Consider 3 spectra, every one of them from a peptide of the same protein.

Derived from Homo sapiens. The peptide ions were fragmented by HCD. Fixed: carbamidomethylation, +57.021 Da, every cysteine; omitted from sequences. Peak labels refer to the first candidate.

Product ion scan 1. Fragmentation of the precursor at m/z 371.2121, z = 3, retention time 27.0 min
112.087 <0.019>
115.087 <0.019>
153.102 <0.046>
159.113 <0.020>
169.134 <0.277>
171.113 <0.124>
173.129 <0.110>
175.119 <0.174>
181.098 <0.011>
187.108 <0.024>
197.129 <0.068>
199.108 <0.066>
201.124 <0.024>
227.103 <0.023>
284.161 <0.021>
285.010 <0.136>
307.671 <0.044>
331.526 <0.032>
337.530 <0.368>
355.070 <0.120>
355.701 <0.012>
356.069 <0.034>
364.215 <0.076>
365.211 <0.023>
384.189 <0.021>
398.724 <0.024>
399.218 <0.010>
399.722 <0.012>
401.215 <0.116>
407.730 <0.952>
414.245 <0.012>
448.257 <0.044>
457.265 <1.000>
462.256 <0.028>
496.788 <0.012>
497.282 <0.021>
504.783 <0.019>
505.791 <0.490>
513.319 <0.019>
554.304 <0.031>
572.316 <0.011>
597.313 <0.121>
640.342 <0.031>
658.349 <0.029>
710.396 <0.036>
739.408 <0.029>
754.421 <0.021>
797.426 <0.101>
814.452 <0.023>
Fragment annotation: [(112.087, "imm(R-NH3)"), (159.113, "internal VS-CO"), (169.134, "internal PV-CO"), (171.113, "a2"), (173.129, "internal SL-CO"), (175.119, "y1"), (181.098, "b2-H2O"), (187.108, "internal VS"), (197.129, "internal PV"), (199.108, "b2"), (201.124, "internal SL"), (227.103, "internal PE"), (284.161, "internal PVS"), (307.671, "y5 2+"), (337.530, "y9 3+"), (355.701, "y6-NH3 2+"), (364.215, "y6 2+"), (365.211, "precursor-H2O 3+"), (384.189, "y3-NH3"), (398.724, "y7-H2O 2+"), (399.218, "y7-NH3 2+"), (401.215, "y3"), (407.730, "y7 2+"), (414.245, "internal SLGR"), (448.257, "y8-H2O 2+"), (457.265, "y8 2+"), (496.788, "y9-H2O 2+"), (497.282, "y9-NH3 2+"), (505.791, "y9 2+"), (597.313, "y5-NH3"), (710.396, "y6-NH3"), (797.426, "y7-NH3"), (814.452, "y7")]
Potential peptides: {"TPVSLGRPER": "firm"}

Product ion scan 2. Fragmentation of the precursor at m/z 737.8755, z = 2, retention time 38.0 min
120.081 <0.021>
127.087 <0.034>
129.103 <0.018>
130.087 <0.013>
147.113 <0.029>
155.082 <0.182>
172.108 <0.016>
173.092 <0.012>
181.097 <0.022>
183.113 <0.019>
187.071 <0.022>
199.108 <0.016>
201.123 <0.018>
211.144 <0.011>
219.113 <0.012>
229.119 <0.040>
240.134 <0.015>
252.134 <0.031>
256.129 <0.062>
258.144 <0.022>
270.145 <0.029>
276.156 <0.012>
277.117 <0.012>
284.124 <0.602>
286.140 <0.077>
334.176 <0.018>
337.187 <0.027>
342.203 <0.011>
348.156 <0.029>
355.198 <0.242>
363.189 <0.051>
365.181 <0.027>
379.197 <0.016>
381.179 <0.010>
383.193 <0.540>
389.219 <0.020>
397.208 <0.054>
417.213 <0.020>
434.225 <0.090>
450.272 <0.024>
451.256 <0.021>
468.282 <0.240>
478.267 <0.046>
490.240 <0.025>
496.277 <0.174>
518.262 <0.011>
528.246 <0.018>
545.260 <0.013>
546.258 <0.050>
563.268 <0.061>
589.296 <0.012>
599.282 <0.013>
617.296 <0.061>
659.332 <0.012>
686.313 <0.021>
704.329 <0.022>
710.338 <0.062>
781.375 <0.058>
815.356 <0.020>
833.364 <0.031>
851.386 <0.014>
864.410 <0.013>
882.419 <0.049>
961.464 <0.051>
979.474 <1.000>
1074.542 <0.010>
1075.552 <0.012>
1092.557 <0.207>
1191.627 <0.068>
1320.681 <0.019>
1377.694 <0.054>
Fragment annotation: [(120.081, "imm(F)"), (127.087, "a2"), (129.103, "y1-H2O"), (130.087, "y1-NH3"), (147.113, "y1"), (155.082, "b2"), (173.092, "internal TA"), (181.097, "internal PT-H2O"), (187.071, "internal GE"), (199.108, "internal PT"), (201.123, "internal EV-CO"), (211.144, "internal LP"), (219.113, "internal AF"), (229.119, "internal EV"), (252.134, "internal PTA-H2O"), (256.129, "a3"), (258.144, "y2-H2O"), (270.145, "internal PTA"), (276.156, "y2"), (277.117, "internal FE"), (284.124, "b3"), (286.140, "internal GEV"), (342.203, "internal EVL"), (348.156, "internal AFE"), (355.198, "a4"), (363.189, "y3"), (365.181, "b4-H2O"), (383.193, "b4"), (417.213, "internal PTAF"), (434.225, "y4"), (468.282, "a5"), (478.267, "b5-H2O"), (490.240, "y9 2+"), (496.277, "b5"), (545.260, "y5-H2O"), (546.258, "internal PTAFE"), (563.268, "y5"), (617.296, "internal PTAFEA"), (710.338, "y6"), (781.375, "y7"), (864.410, "y8-H2O"), (882.419, "y8"), (961.464, "y9-H2O"), (979.474, "y9"), (1074.542, "y10-H2O"), (1075.552, "y10-H2O isotope"), (1092.557, "y10"), (1191.627, "y11"), (1320.681, "y12"), (1377.694, "y13")]
Potential peptides: {"PGEVLPTAFEASEK": "firm"}

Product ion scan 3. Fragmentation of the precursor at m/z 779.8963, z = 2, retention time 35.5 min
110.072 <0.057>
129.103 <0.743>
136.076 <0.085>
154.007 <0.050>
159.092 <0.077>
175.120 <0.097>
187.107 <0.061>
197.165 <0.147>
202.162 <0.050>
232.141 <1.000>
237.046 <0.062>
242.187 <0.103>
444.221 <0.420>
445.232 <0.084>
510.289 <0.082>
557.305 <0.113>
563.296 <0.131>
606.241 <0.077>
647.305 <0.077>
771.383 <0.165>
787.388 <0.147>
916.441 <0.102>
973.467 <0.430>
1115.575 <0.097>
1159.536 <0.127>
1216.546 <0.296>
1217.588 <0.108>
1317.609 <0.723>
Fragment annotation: [(159.092, "imm(W)"), (175.120, "y1"), (232.141, "y2"), (242.187, "b2"), (444.221, "y4"), (557.305, "y5"), (771.383, "precursor-NH3 2+"), (787.388, "y7"), (916.441, "y8"), (973.467, "y9"), (1115.575, "b10"), (1159.536, "y10"), (1317.609, "y12")]
Potential peptides: {"KITGWGEETLPDGR": "firm"}

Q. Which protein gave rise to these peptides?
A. Tubulointerstitial nephritis antigen-like (TINAGL1, Q9GZM7).

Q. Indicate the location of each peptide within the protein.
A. PGEVLPTAFEASEK (199-212), TPVSLGRPER (384-393), KITGWGEETLPDGR (403-416).

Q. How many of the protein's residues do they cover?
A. Together they cover 38 out of 467 residues (8%).